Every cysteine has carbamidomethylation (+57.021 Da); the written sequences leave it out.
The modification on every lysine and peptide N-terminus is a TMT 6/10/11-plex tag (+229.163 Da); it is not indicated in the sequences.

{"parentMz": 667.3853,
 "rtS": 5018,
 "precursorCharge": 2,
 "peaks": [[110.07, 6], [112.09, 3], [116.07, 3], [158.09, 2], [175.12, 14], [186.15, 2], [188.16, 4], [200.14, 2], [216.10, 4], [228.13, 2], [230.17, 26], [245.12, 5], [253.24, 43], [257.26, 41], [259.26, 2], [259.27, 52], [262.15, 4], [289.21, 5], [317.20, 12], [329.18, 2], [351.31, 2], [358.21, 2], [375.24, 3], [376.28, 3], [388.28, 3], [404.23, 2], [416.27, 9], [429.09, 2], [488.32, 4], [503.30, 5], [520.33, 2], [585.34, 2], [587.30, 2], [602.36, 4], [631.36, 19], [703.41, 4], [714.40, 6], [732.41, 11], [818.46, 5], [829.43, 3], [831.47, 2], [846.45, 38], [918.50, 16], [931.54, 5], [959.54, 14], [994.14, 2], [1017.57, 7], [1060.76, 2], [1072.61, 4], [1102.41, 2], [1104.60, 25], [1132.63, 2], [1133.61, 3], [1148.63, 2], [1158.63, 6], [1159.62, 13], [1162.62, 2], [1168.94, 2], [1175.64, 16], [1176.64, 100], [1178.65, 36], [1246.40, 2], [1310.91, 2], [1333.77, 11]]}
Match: SVSQTNLLSR
Reliability: 0.99
Mods: only the fixed ones
Calculated monoisotopic mass: 1332.7564 Da
Precursor mass error: -0.3 ppm
Matched intensity: 38%
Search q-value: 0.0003
Order not fixed by the main ion series: none
Identified fragments: immonium R-NH3 112.09 | y1-NH3 158.09 | y1 175.12 | cleaved tag 230.17 | y2-NH3 245.12 | y2 262.15 | a1 289.21 | b1 317.20 | TNL internal 329.18 | y3-NH3 358.21 | y3 375.24 | a2 388.28 | b2 416.27 | y4 488.32 | b3 503.30 | y5-NH3 585.34 | y5 602.36 | b4 631.36 | y6 703.41 | b5-H2O 714.40 | b5 732.41 | a6 818.46 | y7 831.47 | b6 846.45 | y8 918.50 | a7 931.54 | b7 959.54 | y9 1017.57 | precursor 1333.77

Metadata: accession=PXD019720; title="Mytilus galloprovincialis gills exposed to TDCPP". The sample was sourced from Mytilus galloprovincialis. Recorded for this sample: run type: fraction series; material: gills; mixed conditions: control, solvent control (acetone) and TDCPP 10 µg/L at 7 and 28 days; extract: high pH reversed-phase peptide fraction; fraction: fraction 6. Proteins were subjected to digestion with trypsin. The instrument used was LTQ Orbitrap Elite.